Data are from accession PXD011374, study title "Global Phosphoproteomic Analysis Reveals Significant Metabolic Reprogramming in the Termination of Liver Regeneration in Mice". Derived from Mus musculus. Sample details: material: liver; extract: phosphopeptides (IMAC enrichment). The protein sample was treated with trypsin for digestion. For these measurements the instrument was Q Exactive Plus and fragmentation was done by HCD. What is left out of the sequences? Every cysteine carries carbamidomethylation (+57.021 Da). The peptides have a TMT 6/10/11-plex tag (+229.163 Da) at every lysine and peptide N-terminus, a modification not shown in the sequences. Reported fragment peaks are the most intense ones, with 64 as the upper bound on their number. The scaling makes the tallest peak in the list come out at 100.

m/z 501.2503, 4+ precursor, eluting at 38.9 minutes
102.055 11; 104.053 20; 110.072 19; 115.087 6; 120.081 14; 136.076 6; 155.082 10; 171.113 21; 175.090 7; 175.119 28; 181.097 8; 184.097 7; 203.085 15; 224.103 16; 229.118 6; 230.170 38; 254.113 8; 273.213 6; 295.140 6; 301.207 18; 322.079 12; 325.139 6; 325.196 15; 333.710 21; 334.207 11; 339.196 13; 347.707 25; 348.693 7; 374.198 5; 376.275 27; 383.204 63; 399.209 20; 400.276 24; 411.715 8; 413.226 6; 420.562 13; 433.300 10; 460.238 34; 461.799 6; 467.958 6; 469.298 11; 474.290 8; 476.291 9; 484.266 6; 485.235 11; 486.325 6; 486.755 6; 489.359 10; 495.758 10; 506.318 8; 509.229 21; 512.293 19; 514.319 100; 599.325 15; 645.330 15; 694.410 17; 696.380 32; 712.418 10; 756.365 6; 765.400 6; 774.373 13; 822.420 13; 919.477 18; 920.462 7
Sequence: AVNPTMAAPGS(ph)PSLSHR
Assignment confidence: 99%
PTMs: phosphorylation on S11
Formula: C79[13C]4H138N24[15N]O28PS
Precursor error: +0.7 ppm
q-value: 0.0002
Organism: Mus musculus
Precursor neutral mass: 2000.972 Da
Order not fixed by the main ion series: P4-T5, M6-A8, P9-S11, S15-H16
Peak annotations:
175.12	y(1)
399.21	y(3)
512.29	y(4)
599.33	y(5)
696.38	y(6)
348.69	y(6)^2+
509.23	y(9)^2+
301.21	b(1)
400.28	b(2)
514.32	b(3)
712.42	b(5)
765.40	y(7)-98
383.20	y(7)-98^2+
822.42	y(8)-98
411.72	y(8)-98^2+
919.48	y(9)-98
460.24	y(9)-98^2+
495.76	y(10)-98^2+
694.41	b(5)-18
273.21	a(1)
486.33	a(3)
155.08	int(PG)
175.09	int(MA-28)
203.09	int(MA)
322.08	int(PGS(ph))
104.05	Imm-M
110.07	Imm-H
230.17	tag ion